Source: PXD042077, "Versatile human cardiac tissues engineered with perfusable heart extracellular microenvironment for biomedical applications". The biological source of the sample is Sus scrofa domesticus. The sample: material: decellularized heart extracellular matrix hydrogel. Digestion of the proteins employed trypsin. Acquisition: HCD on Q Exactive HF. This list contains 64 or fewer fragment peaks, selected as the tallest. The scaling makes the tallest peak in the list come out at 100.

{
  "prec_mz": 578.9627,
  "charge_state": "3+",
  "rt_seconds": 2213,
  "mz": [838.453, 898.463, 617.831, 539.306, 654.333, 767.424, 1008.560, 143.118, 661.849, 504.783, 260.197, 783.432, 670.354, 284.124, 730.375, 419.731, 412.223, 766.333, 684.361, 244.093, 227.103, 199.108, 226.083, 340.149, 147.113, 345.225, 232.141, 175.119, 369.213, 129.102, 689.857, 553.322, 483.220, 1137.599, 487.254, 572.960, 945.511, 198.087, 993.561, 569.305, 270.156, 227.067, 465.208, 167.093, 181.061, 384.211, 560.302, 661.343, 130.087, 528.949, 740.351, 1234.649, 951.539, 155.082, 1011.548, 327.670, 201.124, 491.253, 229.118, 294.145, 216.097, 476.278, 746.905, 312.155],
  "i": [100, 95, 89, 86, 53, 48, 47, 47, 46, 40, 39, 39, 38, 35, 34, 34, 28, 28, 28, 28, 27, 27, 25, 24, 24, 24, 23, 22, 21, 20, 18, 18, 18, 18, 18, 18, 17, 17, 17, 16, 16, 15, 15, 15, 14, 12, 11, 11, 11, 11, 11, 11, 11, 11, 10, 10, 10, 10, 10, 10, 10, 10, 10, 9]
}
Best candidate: QDLGSPEGIALDH[Carbamidomethyl]LGR 90%
Modifications: carbamidomethylation on H13
Precursor mass error: -2.0 ppm
Explained intensity: 56%
Backbone bonds with an ion: 14 of 15
Fragment annotation: y1 = 175.119; y2 = 232.141; y3 = 345.225; y4 = 539.306; y4++ = 270.156; y5 = 654.333; y5++ = 327.670; y6++ = 384.211; y7 = 838.453; y7++ = 419.731; y8 = 951.539; y8++ = 476.278; y9 = 1008.560; y9++ = 504.783; y10 = 1137.599; y10++ = 569.305; y11 = 1234.649; y11++ = 617.831; y12++ = 661.343; y13++ = 689.857; b2 = 244.093; y10-H2O++ = 560.302; b2-H2O = 226.083; b2-NH3 = 227.067; b3-NH3 = 340.149; b5-H2O = 483.220; b8-H2O = 766.333; a2 = 216.097; precursor-H2O+++ = 572.960; int PE-CO = 199.108; int DL-CO = 201.124; int PE = 227.103; int DL = 229.118; int PEG = 284.124